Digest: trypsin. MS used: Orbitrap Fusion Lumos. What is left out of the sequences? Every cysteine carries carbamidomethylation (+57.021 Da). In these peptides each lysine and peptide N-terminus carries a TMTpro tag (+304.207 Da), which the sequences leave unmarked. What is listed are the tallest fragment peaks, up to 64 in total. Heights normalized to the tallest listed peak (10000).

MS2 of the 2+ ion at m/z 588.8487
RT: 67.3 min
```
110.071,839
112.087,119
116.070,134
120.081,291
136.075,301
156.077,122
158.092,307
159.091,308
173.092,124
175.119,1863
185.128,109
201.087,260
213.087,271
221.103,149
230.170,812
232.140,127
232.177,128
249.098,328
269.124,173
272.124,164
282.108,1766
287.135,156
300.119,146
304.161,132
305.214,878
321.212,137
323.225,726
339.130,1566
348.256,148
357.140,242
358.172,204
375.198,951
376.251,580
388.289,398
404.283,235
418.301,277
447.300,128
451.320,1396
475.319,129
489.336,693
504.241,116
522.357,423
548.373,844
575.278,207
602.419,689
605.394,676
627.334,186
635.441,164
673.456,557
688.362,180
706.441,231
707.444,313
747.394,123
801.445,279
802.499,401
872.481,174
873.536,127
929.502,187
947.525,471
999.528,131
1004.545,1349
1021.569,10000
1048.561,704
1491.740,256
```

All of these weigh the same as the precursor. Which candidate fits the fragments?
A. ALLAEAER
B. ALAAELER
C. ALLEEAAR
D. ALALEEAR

A; ALLAEAER.

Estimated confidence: 99%
Labelled peaks:
112.087: imm R-NH3
158.092: y_1-NH3
175.119: y_1
272.124: int AEA
287.135: y_2-NH3
304.161: y_2
305.214: cleaved tag
348.256: a_1
358.172: y_3-NH3
375.198: y_3
376.251: b_1
489.336: b_2
504.241: y_4
575.278: y_5
602.419: b_3
673.456: b_4
688.362: y_6
801.445: y_7
802.499: b_5
873.536: b_6